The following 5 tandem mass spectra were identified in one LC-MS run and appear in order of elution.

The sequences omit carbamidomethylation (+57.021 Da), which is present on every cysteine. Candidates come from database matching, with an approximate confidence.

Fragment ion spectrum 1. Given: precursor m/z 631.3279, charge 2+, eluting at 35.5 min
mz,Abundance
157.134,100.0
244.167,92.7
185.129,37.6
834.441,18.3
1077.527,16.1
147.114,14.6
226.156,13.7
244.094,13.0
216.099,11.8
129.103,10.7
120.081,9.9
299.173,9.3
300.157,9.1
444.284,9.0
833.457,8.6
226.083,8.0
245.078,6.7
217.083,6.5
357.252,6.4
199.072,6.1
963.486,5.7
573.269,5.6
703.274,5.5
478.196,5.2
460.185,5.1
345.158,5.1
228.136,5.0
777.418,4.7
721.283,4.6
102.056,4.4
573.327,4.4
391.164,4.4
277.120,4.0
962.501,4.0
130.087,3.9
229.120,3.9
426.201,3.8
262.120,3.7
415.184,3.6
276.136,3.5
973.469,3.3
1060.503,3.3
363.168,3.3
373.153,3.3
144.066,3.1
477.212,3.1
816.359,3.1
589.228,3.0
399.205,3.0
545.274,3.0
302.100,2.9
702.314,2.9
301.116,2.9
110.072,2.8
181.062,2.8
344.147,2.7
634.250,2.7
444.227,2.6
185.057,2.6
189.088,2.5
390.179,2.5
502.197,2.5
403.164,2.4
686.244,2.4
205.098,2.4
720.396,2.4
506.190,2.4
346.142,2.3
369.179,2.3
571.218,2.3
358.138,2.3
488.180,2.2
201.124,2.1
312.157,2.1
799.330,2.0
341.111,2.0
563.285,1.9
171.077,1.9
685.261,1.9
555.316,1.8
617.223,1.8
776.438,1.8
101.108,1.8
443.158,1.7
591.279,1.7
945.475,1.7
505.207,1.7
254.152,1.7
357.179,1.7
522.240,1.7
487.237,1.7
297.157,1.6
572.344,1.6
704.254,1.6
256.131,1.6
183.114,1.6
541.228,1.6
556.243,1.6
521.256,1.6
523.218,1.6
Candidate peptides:
- ALNEGGFQ(deam)SIPK (0.99)
Mods: deamidation on Q8
Formula: C56H88N14O19
Bond coverage: 10 of 11
From protein: Electron transfer flavoprotein-ubiquinone oxidoreductase, mitochondrial (ETFDH, Q16134)
What each peak is: 147.114 is y1, 244.167 is y2, 357.252 is y3, 444.284 is y4, 573.327 is y5, 720.396 is y6, 777.418 is y7, 834.441 is y8, 963.486 is y9, 1077.527 is y10, 185.129 is b2, 299.173 is b3, 129.103 is y1-H2O, 130.087 is y1-NH3, 226.156 is y2-H2O, 555.316 is y5-H2O, 945.475 is y9-H2O, 1060.503 is y10-NH3, 157.134 is a2, 183.114 is internal-SI-H2O, 189.088 is internal-Q(deam)S-CO, 199.072 is internal-Q(deam)S-H2O, 201.124 is internal-SI, 205.098 is internal-GF, 216.099 is internal-NE-CO, 217.083 is internal-Q(deam)S, 226.083 is internal-NE-H2O, 228.136 is internal-LN, 244.094 is internal-NE, 262.120 is internal-GGF, 277.120 is internal-FQ(deam), 301.116 is internal-NEG, 357.179 is internal-LNE, 358.138 is internal-NEGG, 391.164 is internal-EGGF, 101.108 is Imm-K, 102.056 is Imm-E, 120.081 is Imm-F

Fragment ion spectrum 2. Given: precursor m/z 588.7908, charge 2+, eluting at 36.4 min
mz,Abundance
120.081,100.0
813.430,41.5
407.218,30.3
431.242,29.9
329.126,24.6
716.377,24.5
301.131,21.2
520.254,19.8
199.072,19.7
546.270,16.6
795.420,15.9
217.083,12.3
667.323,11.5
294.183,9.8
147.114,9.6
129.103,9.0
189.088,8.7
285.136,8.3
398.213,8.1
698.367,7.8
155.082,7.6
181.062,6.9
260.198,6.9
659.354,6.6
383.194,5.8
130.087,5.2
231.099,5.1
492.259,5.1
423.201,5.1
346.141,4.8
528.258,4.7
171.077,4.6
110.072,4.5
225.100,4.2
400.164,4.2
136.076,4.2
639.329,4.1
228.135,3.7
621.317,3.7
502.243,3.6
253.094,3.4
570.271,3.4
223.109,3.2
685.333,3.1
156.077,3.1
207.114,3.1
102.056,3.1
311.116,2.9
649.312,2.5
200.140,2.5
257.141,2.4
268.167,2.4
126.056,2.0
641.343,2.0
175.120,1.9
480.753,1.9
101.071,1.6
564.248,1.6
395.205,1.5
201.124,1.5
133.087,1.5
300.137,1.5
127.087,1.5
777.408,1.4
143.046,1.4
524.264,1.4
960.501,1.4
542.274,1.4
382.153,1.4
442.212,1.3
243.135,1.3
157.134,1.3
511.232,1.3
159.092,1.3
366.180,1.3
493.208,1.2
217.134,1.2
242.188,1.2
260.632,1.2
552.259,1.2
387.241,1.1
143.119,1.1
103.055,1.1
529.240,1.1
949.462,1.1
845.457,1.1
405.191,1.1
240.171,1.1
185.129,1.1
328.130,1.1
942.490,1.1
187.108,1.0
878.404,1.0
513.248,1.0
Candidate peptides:
- ESFPGLN(deam)HFK (0.99)
Mods: deamidation on N7
Formula: C55H77N13O16
Bond coverage: 9 of 9
From protein: Flavin-containing monooxygenase 3 (FMO3, P31513)
What each peak is: 147.114 is y1, 294.183 is y2, 431.242 is y3, 546.270 is y4, 659.354 is y5, 716.377 is y6, 813.430 is y7, 407.218 is y7^2+, 960.501 is y8, 480.753 is y8^2+, 524.264 is y9^2+, 217.083 is b2, 129.103 is y1-H2O, 130.087 is y1-NH3, 528.258 is y4-H2O, 529.240 is y4-NH3, 199.072 is b2-H2O, 346.141 is b3-H2O, 102.056 is a1, 189.088 is a2, 127.087 is internal-PG-CO, 155.082 is internal-PG, 225.100 is internal-N(deam)H-CO, 253.094 is internal-N(deam)H, 257.141 is internal-HF-CO, 268.167 is internal-PGL, 285.136 is internal-HF, 366.180 is internal-LN(deam)H, 383.194 is internal-PGLN(deam), 400.164 is internal-N(deam)HF, 423.201 is internal-GLN(deam)H, 513.248 is internal-LN(deam)HF, 520.254 is internal-PGLN(deam)H, 667.323 is internal-PGLN(deam)HF, 110.072 is Imm-H, 120.081 is Imm-F

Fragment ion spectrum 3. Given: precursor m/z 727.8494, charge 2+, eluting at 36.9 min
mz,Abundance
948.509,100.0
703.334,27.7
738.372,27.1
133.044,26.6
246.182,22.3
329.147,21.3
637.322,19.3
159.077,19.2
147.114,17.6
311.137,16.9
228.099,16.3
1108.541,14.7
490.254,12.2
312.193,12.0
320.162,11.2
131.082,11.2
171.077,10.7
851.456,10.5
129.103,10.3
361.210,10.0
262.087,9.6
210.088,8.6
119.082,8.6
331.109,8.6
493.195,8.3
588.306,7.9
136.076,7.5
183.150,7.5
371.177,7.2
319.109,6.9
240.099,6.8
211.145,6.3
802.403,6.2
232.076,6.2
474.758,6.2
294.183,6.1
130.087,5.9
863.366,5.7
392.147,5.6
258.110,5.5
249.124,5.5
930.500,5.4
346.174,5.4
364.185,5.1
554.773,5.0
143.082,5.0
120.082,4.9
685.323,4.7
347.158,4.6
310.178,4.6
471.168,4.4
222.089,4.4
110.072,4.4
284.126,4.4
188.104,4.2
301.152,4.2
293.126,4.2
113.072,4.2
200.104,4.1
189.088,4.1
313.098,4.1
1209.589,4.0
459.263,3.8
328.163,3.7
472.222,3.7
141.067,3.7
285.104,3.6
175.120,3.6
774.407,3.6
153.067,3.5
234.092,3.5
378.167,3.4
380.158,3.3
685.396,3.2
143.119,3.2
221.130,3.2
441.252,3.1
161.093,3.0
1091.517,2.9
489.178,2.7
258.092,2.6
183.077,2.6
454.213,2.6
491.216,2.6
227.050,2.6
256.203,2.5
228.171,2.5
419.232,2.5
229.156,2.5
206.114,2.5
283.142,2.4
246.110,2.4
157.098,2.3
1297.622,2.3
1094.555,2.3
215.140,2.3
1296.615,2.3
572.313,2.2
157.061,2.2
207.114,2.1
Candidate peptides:
- ASSTCPLTFEN(deam)VK (0.99)
Mods: deamidation on N11
Formula: C62H99N15O23S
Bond coverage: 11 of 12
From protein: Short/branched chain specific acyl-CoA dehydrogenase, mitochondrial (ACADSB, P45954)
What each peak is: 147.114 is y1, 246.182 is y2, 361.210 is y3, 490.254 is y4, 637.322 is y5, 738.372 is y6, 851.456 is y7, 948.509 is y8, 474.758 is y8^2+, 1108.541 is y9, 554.773 is y9^2+, 1209.589 is y10, 1296.615 is y11, 159.077 is b2, 246.110 is b3, 347.158 is b4, 129.103 is y1-H2O, 130.087 is y1-NH3, 228.171 is y2-H2O, 229.156 is y2-NH3, 930.500 is y8-H2O, 1091.517 is y9-NH3, 141.067 is b2-H2O, 228.099 is b3-H2O, 329.147 is b4-H2O, 489.178 is b5-H2O, 131.082 is a2, 161.093 is internal-ST-CO, 171.077 is internal-ST-H2O, 183.150 is internal-PL-CO, 189.088 is internal-ST, 211.145 is internal-PL, 215.140 is internal-LT, 221.130 is internal-TF-CO, 234.092 is internal-TC-CO, 249.124 is internal-TF, 258.092 is internal-CP, 262.087 is internal-TC, 294.183 is internal-PLT-H2O, 312.193 is internal-PLT, 371.177 is internal-CPL, 378.167 is internal-TFE, 392.147 is internal-FEN(deam), 459.263 is internal-PLTF, 472.222 is internal-TCPL, 491.216 is internal-FEN(deam)V, 493.195 is internal-TFEN(deam), 588.306 is internal-PLTFE, 703.334 is internal-PLTFEN(deam), 120.082 is Imm-F, 133.044 is Imm-C(cam), 1297.622 is y11 iso1

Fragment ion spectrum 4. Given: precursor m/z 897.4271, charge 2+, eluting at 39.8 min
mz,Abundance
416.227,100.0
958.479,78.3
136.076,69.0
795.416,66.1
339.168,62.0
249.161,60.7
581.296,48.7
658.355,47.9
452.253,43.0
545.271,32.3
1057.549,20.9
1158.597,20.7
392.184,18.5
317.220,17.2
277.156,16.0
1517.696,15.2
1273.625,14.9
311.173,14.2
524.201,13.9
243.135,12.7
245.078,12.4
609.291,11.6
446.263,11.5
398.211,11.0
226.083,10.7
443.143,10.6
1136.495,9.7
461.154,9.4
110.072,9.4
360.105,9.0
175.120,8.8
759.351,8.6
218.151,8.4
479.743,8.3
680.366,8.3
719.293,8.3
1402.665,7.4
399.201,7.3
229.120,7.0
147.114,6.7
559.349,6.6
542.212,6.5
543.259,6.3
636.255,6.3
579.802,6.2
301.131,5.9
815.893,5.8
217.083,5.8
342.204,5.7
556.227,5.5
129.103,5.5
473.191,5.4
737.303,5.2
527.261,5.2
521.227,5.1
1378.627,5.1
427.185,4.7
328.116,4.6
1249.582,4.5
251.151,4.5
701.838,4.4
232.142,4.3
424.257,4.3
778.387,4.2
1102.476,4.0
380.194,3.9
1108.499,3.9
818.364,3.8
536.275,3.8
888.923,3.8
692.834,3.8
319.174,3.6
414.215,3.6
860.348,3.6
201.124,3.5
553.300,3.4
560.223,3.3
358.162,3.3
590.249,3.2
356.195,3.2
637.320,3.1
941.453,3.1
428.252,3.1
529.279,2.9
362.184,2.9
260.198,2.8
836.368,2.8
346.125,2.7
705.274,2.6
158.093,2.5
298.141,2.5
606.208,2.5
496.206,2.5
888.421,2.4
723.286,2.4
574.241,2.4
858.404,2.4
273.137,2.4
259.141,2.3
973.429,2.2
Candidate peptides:
- YLDEDTVYHLQ(deam)PSGR (0.99)
Mods: deamidation on Q11
Formula: C79H116N20O28
Bond coverage: 14 of 14
From protein: S-adenosylmethionine synthase isoform type-1 (MAT1A, Q00266)
What each peak is: 175.120 is y1, 232.142 is y2, 319.174 is y3, 416.227 is y4, 545.271 is y5, 658.355 is y6, 795.416 is y7, 398.211 is y7^2+, 958.479 is y8, 479.743 is y8^2+, 1057.549 is y9, 529.279 is y9^2+, 1158.597 is y10, 579.802 is y10^2+, 1273.625 is y11, 637.320 is y11^2+, 1402.665 is y12, 701.838 is y12^2+, 1517.696 is y13, 759.351 is y13^2+, 815.893 is y14^2+, 277.156 is b2, 392.184 is b3, 521.227 is b4, 636.255 is b5, 737.303 is b6, 836.368 is b7, 1136.495 is b9, 1249.582 is b10, 1378.627 is b11, 158.093 is y1-NH3, 399.201 is y4-NH3, 527.261 is y5-H2O, 778.387 is y7-NH3, 941.453 is y8-NH3, 692.834 is y12-H2O^2+, 719.293 is b6-H2O, 818.364 is b7-H2O, 249.161 is a2, 1108.499 is a9, 888.421 is precursor-H2O^2+, 201.124 is internal-TV, 217.083 is internal-DT, 229.120 is internal-LD, 243.135 is internal-LQ(deam), 245.078 is internal-DE, 251.151 is internal-HL, 273.137 is internal-YH-CO, 301.131 is internal-YH, 328.116 is internal-EDT-H2O, 346.125 is internal-EDT, 358.162 is internal-LDE, 360.105 is internal-DED, 380.194 is internal-HLQ(deam), 414.215 is internal-YHL, 461.154 is internal-DEDT, 473.191 is internal-LDED, 543.259 is internal-YHLQ(deam), 110.072 is Imm-H, 136.076 is Imm-Y, 888.923 is precursor-H2O^2+ iso1

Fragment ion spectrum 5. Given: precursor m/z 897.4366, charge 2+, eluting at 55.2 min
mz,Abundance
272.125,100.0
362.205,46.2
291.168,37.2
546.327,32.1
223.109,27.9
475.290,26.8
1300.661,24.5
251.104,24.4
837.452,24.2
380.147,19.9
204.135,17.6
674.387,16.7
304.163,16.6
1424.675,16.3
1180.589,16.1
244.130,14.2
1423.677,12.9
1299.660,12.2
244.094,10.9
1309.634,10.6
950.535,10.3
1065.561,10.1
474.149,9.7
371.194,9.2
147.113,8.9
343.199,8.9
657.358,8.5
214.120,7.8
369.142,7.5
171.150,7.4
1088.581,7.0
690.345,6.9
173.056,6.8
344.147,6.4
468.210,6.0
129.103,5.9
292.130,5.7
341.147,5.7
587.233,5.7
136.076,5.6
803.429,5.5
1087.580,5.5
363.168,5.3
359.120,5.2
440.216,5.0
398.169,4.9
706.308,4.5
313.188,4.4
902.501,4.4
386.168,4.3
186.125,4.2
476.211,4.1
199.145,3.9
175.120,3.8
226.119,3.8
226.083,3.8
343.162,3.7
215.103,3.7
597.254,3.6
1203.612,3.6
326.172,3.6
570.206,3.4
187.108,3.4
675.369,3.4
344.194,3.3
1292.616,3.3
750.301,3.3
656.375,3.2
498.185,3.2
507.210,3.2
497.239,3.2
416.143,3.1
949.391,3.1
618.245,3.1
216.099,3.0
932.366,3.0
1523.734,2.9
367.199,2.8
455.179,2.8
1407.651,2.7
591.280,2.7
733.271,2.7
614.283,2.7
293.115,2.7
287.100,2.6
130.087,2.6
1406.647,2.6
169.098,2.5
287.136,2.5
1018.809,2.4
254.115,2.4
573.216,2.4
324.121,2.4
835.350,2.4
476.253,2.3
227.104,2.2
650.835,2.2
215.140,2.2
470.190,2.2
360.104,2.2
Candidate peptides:
- GDVVNQ(deam)DDLYQALASGK (0.98)
Mods: deamidation on Q6
Formula: C76H120N20O30
Bond coverage: 15 of 16
From protein: Glyoxylate reductase/hydroxypyruvate reductase (GRHPR, Q9UBQ7)
What each peak is: 147.113 is y1, 204.135 is y2, 291.168 is y3, 362.205 is y4, 475.290 is y5, 546.327 is y6, 674.387 is y7, 837.452 is y8, 950.535 is y9, 1065.561 is y10, 1180.589 is y11, 1309.634 is y12, 1423.677 is y13, 173.056 is b2, 272.125 is b3, 371.194 is b4, 614.283 is b6, 129.103 is y1-H2O, 130.087 is y1-NH3, 186.125 is y2-H2O, 187.108 is y2-NH3, 344.194 is y4-H2O, 656.375 is y7-H2O, 657.358 is y7-NH3, 1292.616 is y12-NH3, 1406.647 is y13-NH3, 254.115 is b3-H2O, 468.210 is b5-NH3, 597.254 is b6-NH3, 244.130 is a3, 343.199 is a4, 171.150 is internal-VV-CO, 199.145 is internal-VV, 214.120 is internal-VN, 215.103 is internal-DV, 216.099 is internal-ASG, 244.094 is internal-NQ(deam), 292.130 is internal-YQ, 313.188 is internal-VVN, 343.162 is internal-VNQ(deam), 344.147 is internal-DDL, 359.120 is internal-NQ(deam)D, 360.104 is internal-Q(deam)DD, 363.168 is internal-YQA, 474.149 is internal-NQ(deam)DD, 476.253 is internal-LYQA, 507.210 is internal-DDLY, 136.076 is Imm-Y, 1407.651 is y13-NH3 iso1, 1424.675 is y13 iso1

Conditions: The sample derives from Homo sapiens. Sample details: clinical group: histologically normal; time: adult; material: liver; extract: basic reversed-phase peptide fractionation; method: basic reversed-phase fractionation, LTQ Orbitrap Velos; fraction: 03. Proteins were subjected to digestion with trypsin. Fragmentation by HCD.